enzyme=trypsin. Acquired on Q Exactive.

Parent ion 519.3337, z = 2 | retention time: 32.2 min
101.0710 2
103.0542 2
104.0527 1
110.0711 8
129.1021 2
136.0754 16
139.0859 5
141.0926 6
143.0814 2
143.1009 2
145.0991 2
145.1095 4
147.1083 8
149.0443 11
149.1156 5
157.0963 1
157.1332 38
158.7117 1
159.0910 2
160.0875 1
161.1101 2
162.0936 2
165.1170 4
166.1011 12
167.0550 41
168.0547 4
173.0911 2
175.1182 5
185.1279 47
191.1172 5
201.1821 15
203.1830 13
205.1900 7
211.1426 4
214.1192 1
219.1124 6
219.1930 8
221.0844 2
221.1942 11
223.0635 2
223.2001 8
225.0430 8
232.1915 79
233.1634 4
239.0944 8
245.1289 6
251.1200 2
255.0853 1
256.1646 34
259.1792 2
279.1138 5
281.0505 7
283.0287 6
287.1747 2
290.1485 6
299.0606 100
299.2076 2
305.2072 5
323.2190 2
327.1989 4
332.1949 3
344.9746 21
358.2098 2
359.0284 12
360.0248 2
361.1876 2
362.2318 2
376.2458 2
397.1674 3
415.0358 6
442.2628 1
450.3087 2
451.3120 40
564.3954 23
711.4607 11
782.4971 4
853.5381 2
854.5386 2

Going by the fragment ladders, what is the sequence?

The precursor at m/z 519.3337, charge 2+, has a neutral mass of 1036.653 Da.

y series (read from the C-terminus; start 19.018, water plus a proton):
y1 451.3120: +432.2942 = K(+304.21)
y2 564.3954: +113.0834 = L/I
y3 711.4607: +147.0653 = F
y4 782.4971: +71.0364 = A
y5 853.5381: +71.0410 = A
The whole peptide (MH+) lies 184.12 above the last y ion, matching possibly A + L/I

Here is the b series, read from the N-terminus and starting from a proton (1.007):
b2 185.1279: +184.1206 = possibly A + L/I
b3 256.1646: +71.0367 = A
b4 327.1989: +71.0343 = A
Mass difference, last b ion to MH+ minus H2O: 692.45 = residues left unassigned

Combined: <gap 184.1206>AAFLK[iTRAQ8plex]. These steps give only the mass of each gap. Read L as L or I.

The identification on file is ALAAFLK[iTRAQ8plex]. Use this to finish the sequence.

184.1206: AL, 184.121 by calculation
The whole peptide comes to 1036.659 Da, against 1036.653 measured.

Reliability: 98%
Annotated peaks:
- 451.3120: y1+
- 564.3954: y2+
- 711.4607: y3+
- 782.4971: y4+
- 853.5381: y5+
- 185.1279: b2+
- 256.1646: b3+
- 327.1989: b4+
- 157.1332: a2+
- 290.1485: internal-AAF
- 332.1949: internal-AFL
- 305.2072: intact tag
- 854.5386: y5+ 13C